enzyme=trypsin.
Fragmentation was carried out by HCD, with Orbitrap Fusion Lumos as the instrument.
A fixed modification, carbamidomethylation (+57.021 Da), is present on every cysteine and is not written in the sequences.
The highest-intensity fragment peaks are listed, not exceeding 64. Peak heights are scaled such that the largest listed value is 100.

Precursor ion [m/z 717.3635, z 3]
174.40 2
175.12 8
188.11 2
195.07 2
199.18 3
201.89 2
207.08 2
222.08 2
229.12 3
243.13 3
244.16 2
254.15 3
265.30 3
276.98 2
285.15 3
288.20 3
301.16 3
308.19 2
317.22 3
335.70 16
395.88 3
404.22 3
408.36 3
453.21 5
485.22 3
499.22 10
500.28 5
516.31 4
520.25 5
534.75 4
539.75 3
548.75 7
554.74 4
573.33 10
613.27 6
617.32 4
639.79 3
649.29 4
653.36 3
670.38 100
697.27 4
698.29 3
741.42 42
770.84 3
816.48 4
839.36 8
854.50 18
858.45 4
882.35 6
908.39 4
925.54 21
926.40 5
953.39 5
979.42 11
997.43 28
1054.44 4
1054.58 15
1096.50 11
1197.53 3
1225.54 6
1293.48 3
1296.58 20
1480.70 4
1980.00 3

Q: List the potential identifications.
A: GPVEHDGFSAVEAIAPGVIER [90%]; or GPLDHDGFSAVEAIAPGVIER [10%]

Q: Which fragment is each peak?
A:
* 670.38 = y6
* 741.42 = y7
* 997.43 = b10
* 925.54 = y9
* 1296.58 = b13
* 854.50 = y8
* 335.70 = y6^2
* 1054.58 = y10
* 979.42 = b10-H2O
* 1096.50 = b11
* 573.33 = y5
* 499.22 = b10^2
* 839.36 = b8
* 175.12 = y1
* 548.75 = b11^2
* 1225.54 = b12
* 613.27 = b12^2
* 926.40 = b9
* 520.25 = b5
* 1480.70 = b15
* 516.31 = y4
* 908.39 = b9-H2O
* 639.79 = b13-H2O^2
* 243.13 = int IE
* 653.36 = y6-NH3
* 254.15 = b3
* 229.12 = int VE
* 539.75 = b11-H2O^2